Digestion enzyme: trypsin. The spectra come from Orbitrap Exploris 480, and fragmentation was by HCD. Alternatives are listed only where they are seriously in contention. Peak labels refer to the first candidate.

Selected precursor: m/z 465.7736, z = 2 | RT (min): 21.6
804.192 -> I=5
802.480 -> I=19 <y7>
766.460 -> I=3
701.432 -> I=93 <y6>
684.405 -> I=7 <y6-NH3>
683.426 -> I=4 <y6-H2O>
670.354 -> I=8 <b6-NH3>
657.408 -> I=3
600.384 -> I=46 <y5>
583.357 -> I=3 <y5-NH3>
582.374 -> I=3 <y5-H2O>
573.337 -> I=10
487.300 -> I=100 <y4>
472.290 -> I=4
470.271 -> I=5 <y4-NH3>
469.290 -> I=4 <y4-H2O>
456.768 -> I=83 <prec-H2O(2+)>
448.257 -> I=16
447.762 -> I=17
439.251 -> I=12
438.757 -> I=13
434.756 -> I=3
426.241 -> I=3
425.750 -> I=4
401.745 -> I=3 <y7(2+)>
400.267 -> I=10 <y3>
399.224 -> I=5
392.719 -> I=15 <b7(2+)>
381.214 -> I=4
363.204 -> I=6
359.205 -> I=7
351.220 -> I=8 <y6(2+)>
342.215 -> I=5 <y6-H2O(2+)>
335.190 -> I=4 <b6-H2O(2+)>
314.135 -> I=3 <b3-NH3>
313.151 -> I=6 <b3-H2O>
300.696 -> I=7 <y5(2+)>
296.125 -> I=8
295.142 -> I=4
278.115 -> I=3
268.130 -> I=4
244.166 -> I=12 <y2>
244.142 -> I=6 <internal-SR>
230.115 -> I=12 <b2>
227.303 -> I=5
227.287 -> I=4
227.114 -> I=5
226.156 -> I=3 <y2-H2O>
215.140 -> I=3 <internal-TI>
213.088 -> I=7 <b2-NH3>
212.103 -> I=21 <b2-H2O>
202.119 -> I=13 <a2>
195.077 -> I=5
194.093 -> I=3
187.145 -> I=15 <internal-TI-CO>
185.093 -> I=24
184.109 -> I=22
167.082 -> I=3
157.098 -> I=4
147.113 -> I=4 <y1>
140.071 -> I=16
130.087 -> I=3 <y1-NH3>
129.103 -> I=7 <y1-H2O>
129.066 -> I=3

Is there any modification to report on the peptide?
Nope.

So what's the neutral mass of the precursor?
Take the m/z, subtract 1.00728, multiply what remains by 2, and you get 929.533 Da.

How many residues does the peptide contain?
A total of 8 residues.

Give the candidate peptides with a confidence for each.
QTTISRPK
Confidence: 99%
Also possible: nothing close